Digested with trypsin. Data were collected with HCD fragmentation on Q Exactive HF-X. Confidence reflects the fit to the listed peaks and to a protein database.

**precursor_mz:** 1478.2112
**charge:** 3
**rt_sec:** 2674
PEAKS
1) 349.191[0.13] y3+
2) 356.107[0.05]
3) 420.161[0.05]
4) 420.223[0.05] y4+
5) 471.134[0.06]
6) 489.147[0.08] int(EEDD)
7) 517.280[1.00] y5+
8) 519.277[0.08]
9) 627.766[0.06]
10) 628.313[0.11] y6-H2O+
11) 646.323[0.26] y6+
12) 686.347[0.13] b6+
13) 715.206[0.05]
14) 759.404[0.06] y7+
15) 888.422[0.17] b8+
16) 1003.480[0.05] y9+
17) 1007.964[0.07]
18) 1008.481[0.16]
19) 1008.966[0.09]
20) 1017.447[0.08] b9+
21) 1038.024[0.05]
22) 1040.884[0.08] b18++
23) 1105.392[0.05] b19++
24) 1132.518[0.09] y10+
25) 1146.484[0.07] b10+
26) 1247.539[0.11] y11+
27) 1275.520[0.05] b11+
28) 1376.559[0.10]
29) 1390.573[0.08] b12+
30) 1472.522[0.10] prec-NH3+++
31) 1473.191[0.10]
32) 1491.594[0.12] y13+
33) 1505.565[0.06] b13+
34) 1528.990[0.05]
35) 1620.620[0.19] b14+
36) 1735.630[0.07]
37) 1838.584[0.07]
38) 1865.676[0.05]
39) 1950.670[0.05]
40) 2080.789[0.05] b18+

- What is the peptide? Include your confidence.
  {"NAKKEDSDEEEDDDSEEDEEDDEDEDEDEDEIEPAAMK": "99%"}

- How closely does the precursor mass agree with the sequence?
  The m/z should be 1478.2108 in theory, so the error is +0.2 ppm.